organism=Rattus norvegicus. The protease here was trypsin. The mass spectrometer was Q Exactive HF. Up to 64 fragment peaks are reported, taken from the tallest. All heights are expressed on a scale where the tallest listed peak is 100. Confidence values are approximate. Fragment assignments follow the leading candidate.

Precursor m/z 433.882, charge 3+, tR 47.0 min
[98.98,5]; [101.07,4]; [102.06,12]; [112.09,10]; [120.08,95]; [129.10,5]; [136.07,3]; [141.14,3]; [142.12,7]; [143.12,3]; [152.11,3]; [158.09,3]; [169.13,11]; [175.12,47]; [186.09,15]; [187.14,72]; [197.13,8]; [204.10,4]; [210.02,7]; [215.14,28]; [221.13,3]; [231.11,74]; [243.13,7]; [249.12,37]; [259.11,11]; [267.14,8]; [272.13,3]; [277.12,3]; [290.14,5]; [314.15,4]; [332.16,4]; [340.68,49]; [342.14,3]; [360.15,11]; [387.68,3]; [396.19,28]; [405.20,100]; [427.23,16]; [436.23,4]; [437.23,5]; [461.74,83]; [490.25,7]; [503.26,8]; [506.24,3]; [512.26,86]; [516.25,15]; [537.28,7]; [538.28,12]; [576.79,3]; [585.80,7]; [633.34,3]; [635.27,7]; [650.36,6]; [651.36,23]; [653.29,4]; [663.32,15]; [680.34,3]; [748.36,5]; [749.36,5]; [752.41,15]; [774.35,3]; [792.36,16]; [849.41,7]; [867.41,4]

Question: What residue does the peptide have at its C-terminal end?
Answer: Arginine [R].

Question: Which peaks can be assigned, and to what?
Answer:
102.06: a1
112.09: imm(R-NH3)
120.08: imm(F)
158.09: y1-NH3
175.12: y1
187.14: int(TL-CO)
197.13: int(TL-H2O)
215.14: int(TL)
243.13: int(LE)
249.12: a2
259.11: b2-H2O
267.14: y4²⁺
272.13: y2-H2O
277.12: b2
290.14: y2
332.16: y5-NH3²⁺
340.68: y5²⁺
360.15: b3-H2O
396.19: y6-H2O²⁺
405.20: y6²⁺
461.74: y7²⁺
503.26: y8-H2O²⁺
506.24: int(FSRD)
512.26: y8²⁺
516.25: y4-NH3
576.79: y9-H2O²⁺
585.80: y9²⁺
663.32: y5-NH3
680.34: y5
792.36: y6-NH3

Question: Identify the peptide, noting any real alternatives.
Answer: EFTLEFSRDR, 0.99